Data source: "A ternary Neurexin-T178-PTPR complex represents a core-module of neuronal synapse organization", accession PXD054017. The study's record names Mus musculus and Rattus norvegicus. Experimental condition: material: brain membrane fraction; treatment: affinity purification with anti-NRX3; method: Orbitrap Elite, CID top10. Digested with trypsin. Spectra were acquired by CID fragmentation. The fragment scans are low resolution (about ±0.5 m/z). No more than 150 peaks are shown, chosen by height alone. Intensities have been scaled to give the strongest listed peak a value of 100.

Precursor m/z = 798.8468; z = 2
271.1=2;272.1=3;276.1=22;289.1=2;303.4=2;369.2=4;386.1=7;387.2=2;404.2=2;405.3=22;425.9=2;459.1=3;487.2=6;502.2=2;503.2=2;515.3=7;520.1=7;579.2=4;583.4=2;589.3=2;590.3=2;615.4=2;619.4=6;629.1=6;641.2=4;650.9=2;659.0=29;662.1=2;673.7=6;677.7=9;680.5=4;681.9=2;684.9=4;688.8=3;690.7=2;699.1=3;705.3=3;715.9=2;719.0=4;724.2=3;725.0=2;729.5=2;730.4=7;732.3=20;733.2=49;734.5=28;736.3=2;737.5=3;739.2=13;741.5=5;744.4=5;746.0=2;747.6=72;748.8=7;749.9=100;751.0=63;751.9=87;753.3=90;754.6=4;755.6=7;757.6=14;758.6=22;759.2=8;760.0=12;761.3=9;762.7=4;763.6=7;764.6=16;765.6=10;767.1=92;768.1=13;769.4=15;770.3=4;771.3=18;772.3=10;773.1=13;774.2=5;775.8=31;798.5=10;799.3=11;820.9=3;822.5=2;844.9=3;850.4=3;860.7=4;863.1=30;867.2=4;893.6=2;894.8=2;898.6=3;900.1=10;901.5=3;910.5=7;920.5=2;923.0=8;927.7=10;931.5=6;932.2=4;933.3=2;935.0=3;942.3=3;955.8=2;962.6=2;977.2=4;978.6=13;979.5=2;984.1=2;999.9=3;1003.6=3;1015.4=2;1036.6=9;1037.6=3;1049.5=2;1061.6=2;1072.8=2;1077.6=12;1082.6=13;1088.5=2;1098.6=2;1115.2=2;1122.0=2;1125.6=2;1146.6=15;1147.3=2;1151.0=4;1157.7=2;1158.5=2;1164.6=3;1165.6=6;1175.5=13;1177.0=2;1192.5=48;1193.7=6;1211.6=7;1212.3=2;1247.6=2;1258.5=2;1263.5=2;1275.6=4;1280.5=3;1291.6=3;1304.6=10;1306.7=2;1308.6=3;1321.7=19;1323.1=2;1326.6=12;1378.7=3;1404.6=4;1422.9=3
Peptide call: NRDEGS[Formyl]YQVDETR
ID confidence: moderate
Measured neutral mass: 1595.679 Da
Labelled peaks: 747.6 y(6), 1192.5 b(10), 405.3 y(3), 276.1 y(2), 1321.7 b(11), 978.6 b(8), 1082.6 y(9), 1175.5 b(10)-NH3, 1326.6 y(11), 1077.6 b(9), 1304.6 b(11)-NH3, 1211.6 y(10), 910.5 y(7), 748.8 y(6) 13C, 515.3 b(4), 1193.7 b(10) 13C, 619.4 y(5), 369.2 b(3)-NH3, 1404.6 b(12)-H2O, 850.4 b(7), 1164.6 a(10), 1308.6 y(11)-H2O, 822.5 a(7), 979.5 b(8) 13C